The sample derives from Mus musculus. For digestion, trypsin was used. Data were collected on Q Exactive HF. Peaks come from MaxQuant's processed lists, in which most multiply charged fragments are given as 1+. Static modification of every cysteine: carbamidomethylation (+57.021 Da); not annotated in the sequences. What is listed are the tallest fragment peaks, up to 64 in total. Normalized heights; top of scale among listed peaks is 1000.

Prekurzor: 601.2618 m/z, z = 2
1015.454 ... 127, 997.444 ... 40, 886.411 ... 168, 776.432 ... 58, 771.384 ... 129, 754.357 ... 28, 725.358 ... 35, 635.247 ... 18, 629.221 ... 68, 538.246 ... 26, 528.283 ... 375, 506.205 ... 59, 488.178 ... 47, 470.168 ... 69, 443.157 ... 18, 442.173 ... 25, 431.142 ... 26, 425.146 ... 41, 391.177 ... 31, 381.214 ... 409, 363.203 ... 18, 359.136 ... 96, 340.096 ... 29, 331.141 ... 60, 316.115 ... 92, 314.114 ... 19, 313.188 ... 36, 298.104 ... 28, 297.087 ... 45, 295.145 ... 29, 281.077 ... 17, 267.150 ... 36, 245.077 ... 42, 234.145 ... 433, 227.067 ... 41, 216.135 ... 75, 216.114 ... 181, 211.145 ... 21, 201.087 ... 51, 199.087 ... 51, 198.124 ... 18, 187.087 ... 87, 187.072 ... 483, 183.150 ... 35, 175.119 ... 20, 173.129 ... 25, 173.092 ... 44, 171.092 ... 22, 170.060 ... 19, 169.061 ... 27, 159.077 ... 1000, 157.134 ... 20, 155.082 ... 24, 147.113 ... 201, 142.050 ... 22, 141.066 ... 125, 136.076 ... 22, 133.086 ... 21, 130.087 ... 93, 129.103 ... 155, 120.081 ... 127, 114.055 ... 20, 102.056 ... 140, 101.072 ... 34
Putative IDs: unidentified